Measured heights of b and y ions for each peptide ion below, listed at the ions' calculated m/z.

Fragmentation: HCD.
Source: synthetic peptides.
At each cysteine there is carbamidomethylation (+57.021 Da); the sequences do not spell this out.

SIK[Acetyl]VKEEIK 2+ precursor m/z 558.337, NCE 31
```
147.113 97.02 [y1]
201.123 31.01 [b2]
260.197 58.98 [y2]
371.229 77.98 [b3]
389.239 23.00 [y3]
458.279 79.98 [y7++]
470.297 5.00 [b4]
514.821 9.00 [y8++]
518.282 17.00 [y4]
646.377 39.99 [y5]
727.435 6.00 [b6]
745.445 66.02 [y6]
856.477 58.01 [b7]
915.551 100.00 [y7]
969.562 16.00 [b8]
```

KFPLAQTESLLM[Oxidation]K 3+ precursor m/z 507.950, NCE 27
```
147.113 12.00 [y1]
260.662 3.00 [y4++]
276.171 18.99 [b2]
279.176 16.00 [b5++]
294.148 26.00 [y2]
304.178 4.00 [y5++]
343.205 11.00 [b6++]
368.699 1.00 [y6++]
373.223 6.00 [b3]
393.729 16.00 [b7++]
407.232 37.99 [y3]
419.223 11.00 [y7++]
483.252 2.00 [y8++]
486.307 58.98 [b4]
501.766 5.00 [b9++]
520.316 18.99 [y4]
557.345 62.01 [b5]
607.348 100.00 [y5]
623.839 9.00 [y11++]
685.403 32.01 [b6]
688.368 12.00 [b12++]
736.391 49.00 [y6]
786.451 31.01 [b7]
837.439 77.98 [y7]
915.493 5.00 [b8]
965.497 2.00 [y8]
1002.525 2.00 [b9]
```

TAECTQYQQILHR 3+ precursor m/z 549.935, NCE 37
```
156.593 3.00 [y2++]
173.092 100.00 [b2]
175.119 79.00 [y1]
213.135 2.00 [y3++]
269.677 2.00 [y4++]
302.135 14.00 [b3]
312.178 64.01 [y2]
397.735 3.00 [y6++]
425.262 99.02 [y3]
462.165 5.00 [b4]
479.267 7.00 [y7++]
538.346 64.01 [y4]
543.296 5.00 [y8++]
593.820 11.00 [y9++]
666.405 89.99 [y5]
673.835 11.00 [y10++]
691.272 6.00 [b6]
738.357 5.00 [y11++]
773.875 2.00 [y12++]
794.463 72.02 [y6]
854.335 2.00 [b7]
957.526 79.98 [y7]
1085.585 23.00 [y8]
1186.633 18.01 [y9]
1346.663 2.00 [y10]
```

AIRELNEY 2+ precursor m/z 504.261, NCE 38
```
182.081 89.99 [y1]
185.128 9.00 [b2]
341.230 24.00 [b3]
470.272 36.01 [b4]
583.356 36.01 [b5]
697.399 100.00 [b6]
823.394 17.00 [y6]
826.442 37.01 [b7]
936.479 2.00 [y7]
```

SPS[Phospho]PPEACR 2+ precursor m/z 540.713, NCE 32
```
175.119 18.01 [y1]
185.092 42.99 [b2]
316.645 17.00 [y5++]
335.150 3.00 [y2]
352.090 10.00 [b3]
365.171 74.02 [y6++]
406.187 13.00 [y3]
497.197 14.00 [y8++]
535.229 33.01 [y4]
632.282 100.00 [y5]
729.335 77.98 [y6]
896.333 8.00 [y7]
```

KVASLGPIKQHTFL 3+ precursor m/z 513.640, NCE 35
```
132.102 25.81 [y1]
228.171 16.12 [b2]
278.676 6.45 [b6++]
279.170 100.00 [y2]
299.208 9.68 [b3]
327.203 6.45 [b7++]
380.218 9.68 [y3]
386.240 16.12 [b4]
492.287 25.81 [y8++]
499.324 12.90 [b5]
517.277 61.26 [y4]
520.798 32.24 [y9++]
556.345 87.09 [b6]
577.340 22.58 [y10++]
580.351 58.07 [b11++]
620.856 16.12 [y11++]
630.875 25.81 [b12++]
645.336 9.68 [y5]
653.398 6.45 [b7]
656.375 45.16 [y12++]
704.409 6.45 [b13++]
705.909 16.12 [y13++]
766.482 12.90 [b8]
773.430 38.70 [y6]
886.515 12.90 [y7]
983.567 22.58 [y8]
1040.589 25.81 [y9]
```

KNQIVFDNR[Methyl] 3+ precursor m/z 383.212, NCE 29
```
186.106 1.00 [b3++]
189.135 27.00 [y1]
243.145 8.00 [b2]
283.140 5.00 [y4++]
303.178 100.00 [y2]
371.204 34.01 [b3]
418.204 35.01 [y3]
484.288 43.99 [b4]
565.273 97.02 [y4]
583.356 8.00 [b5]
664.341 15.00 [y5]
```

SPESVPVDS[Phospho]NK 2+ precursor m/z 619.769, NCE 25
```
147.113 3.00 [y1]
185.092 9.00 [b2]
261.156 2.00 [y2]
314.135 14.00 [b3]
370.155 2.00 [y6++]
401.167 13.00 [b4]
428.154 2.00 [y3]
500.235 34.01 [b5]
543.181 3.00 [y4]
576.253 17.00 [y10++]
597.288 8.00 [b6]
696.356 3.00 [b7]
739.302 100.00 [y6]
838.371 8.00 [y7]
925.403 16.00 [y8]
1054.445 6.00 [y9]
```

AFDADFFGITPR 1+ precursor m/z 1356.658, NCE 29
```
175.119 2.00 [y1]
272.172 14.00 [y2]
334.140 2.00 [b3]
373.219 5.00 [y3]
486.303 2.00 [y4]
520.204 5.00 [b5]
543.325 5.00 [y5]
667.272 7.00 [b6]
690.393 4.00 [y6]
814.341 4.00 [b7]
837.462 100.00 [y7]
871.362 7.00 [b8]
952.489 3.00 [y8]
984.446 5.00 [b9]
1023.526 83.01 [y9]
1085.494 6.00 [b10]
1138.553 4.00 [y10]
```

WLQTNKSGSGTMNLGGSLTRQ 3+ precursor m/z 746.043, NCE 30
```
147.076 8.00 [y1]
300.171 15.00 [b2]
303.178 2.00 [y2]
404.225 7.00 [y3]
428.229 6.00 [b3]
517.309 6.00 [y4]
529.277 2.00 [b4]
580.788 3.00 [b11++]
604.341 7.00 [y5]
643.320 2.00 [b5]
646.309 3.00 [b12++]
661.363 22.00 [y6]
703.330 4.00 [b13++]
718.384 100.00 [y7]
733.357 2.00 [y15++]
759.872 4.00 [b14++]
771.415 2.00 [b6]
797.404 2.00 [y16++]
831.468 18.01 [y8]
854.426 3.00 [y17++]
858.447 2.00 [b7]
904.950 5.00 [y18++]
915.468 1.00 [b8]
945.511 18.01 [y9]
968.979 6.00 [y19++]
1002.500 1.00 [b9]
1025.521 3.00 [y20++]
1059.522 2.00 [b10]
1076.552 4.00 [y10]
1160.569 4.00 [b11]
1234.621 2.00 [y12]
1291.610 2.00 [b12]
1378.674 2.00 [y14]
1405.653 2.00 [b13]
1465.706 2.00 [y15]
```